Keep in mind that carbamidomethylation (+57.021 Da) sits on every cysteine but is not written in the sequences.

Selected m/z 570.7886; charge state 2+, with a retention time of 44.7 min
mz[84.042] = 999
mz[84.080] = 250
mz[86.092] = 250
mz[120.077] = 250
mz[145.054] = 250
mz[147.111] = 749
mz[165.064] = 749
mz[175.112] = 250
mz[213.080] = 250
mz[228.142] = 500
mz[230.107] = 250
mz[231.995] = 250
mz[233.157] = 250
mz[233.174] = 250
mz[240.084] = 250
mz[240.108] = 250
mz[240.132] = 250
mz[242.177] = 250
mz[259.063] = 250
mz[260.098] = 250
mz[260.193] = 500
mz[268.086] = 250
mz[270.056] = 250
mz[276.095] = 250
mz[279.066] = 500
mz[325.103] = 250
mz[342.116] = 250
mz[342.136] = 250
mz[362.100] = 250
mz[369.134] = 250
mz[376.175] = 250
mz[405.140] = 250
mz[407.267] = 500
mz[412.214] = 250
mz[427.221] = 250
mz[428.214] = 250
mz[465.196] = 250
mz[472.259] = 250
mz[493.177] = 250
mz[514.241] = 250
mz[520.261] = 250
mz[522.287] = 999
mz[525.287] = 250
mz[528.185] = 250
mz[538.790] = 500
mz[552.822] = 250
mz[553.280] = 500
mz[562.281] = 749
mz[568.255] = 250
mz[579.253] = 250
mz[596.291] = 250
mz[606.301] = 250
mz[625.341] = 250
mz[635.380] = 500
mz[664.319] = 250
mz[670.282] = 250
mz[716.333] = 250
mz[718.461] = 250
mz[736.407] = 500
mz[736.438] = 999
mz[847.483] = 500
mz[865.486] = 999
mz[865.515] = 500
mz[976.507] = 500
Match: M[+15.9949]QETLDFIK
Reliability: 99%
Calculated mass: 1139.5533 Da
Error: +8.2 ppm
Matched intensity: 27%
Cleavages seen: 7 of 8
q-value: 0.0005
Precursor neutral mass: 1139.563 Da
Order taken from the database: M1-Q2
Fragment ions: 84.080 K-NH3 immonium; 147.111 y1+; 260.193 y2+; 276.095 b2+; 405.140 b3+; 407.267 y3+; 522.287 y4+; 562.281 precursor-NH3++; 635.380 y5+; 736.438 y6+; 976.507 y8-NH3+

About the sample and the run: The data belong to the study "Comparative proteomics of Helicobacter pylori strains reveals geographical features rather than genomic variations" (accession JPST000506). Conditions of this sample: organism: Helicobacter pylori. Protease used: trypsin.